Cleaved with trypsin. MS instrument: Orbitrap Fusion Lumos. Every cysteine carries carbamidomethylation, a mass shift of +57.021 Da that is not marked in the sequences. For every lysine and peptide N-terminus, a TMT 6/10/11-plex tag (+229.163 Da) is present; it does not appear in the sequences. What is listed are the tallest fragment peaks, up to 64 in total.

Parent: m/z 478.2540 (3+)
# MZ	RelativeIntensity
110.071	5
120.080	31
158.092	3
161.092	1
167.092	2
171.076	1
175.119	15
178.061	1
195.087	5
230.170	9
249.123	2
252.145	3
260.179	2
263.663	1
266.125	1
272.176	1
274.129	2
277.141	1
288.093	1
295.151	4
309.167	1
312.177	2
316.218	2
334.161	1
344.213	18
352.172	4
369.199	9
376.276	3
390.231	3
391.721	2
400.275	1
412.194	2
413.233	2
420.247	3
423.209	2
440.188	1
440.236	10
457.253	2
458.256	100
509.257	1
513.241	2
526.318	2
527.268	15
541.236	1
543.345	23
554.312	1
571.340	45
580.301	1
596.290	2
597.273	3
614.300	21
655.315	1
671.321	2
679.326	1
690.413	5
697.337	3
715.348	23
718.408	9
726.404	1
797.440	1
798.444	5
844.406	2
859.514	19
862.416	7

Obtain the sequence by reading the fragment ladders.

The precursor ion at m/z 478.2540 carries charge 3+, so its neutral mass is 1431.740 Da.

y series, read from the C-terminus, beginning at water plus a proton (19.018):
y1 175.119: +156.101 = R
y2 312.177: +137.058 = H
y3 369.199: +57.022 = G
y4 440.236: +71.037 = A
y5 527.268: +87.032 = S
y6 614.300: +87.032 = S
y7 715.348: +101.048 = T
y8 862.416: +147.068 = F
Final y -> MH+: 570.33 = residues left unassigned

b series, N-terminal residue first, counted from a proton (1.007):
b1 344.213: +343.206 = N with the terminal +229.16
b2 458.256: +114.043 = N
b3 571.340: +113.084 = L/I
b4 718.408: +147.068 = F

The assignment is NNLFTSSAGHR, and calculation gives its mass as 1431.742 Da. The masses do not tell L from I, so that choice is not read from the ladders.

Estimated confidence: secure, 99%
Labelled peaks: {"y(1)": 175.119, "y(2)": 312.177, "y(3)": 369.199, "y(4)": 440.236, "y(5)": 527.268, "y(6)": 614.300, "y(7)": 715.348, "y(8)": 862.416, "b(1)": 344.213, "b(2)": 458.256, "b(3)": 571.340, "b(4)": 718.408, "y(1)-NH3": 158.092, "y(2)-NH3": 295.151, "y(3)-NH3": 352.172, "y(4)-NH3": 423.209, "y(5)-H2O": 509.257, "y(6)-H2O": 596.290, "y(6)-NH3": 597.273, "y(7)-H2O": 697.337, "y(8)-H2O": 844.406, "b(3)-NH3": 554.312, "a(1)": 316.218, "a(3)": 543.345, "a(4)": 690.413, "int GH-CO": 167.092, "int GH": 195.087, "int FT": 249.123, "int AGH": 266.125, "H immonium": 110.071, "F immonium": 120.080, "cleaved tag": 230.170}